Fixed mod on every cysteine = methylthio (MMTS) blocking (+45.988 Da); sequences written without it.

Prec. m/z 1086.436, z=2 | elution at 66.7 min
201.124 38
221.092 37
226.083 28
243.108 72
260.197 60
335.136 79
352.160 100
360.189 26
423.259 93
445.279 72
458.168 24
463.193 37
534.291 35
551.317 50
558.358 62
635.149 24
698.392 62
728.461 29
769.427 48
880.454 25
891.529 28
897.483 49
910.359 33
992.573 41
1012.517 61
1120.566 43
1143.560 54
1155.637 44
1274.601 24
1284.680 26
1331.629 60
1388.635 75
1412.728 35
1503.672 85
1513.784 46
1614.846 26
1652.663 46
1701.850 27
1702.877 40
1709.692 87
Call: YGNQGCN[+0.9840]GGMMDQAFQYIK
Assignment confidence: confident, 99%
Monoisotopic mass: 2170.8581 Da; Bonds covered: 16 of 18; Order not fixed by the main ion series: Y1-G2, I18-K19
Assigned peaks: 221.092 is b2 | 243.108 is int NQ | 260.197 is y2 | 335.136 is b3 | 423.259 is y3 | 463.193 is b4 | 534.291 is y4-NH3 | 551.317 is y4 | 698.392 is y5 | 769.427 is y6 | 880.454 is y7-NH3 | 897.483 is y7 | 910.359 is y16-H2O²⁺ | 1012.517 is y8 | 1143.560 is y9 | 1274.601 is y10 | 1331.629 is y11 | 1388.635 is y12 | 1503.672 is y13 | 1652.663 is y14 | 1709.692 is y15

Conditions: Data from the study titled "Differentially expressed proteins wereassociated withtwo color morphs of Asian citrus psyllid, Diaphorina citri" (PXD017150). Derived from Diaphorina citri. Proteins were cut into peptides with trypsin. Analysis was carried out on Q Exactive.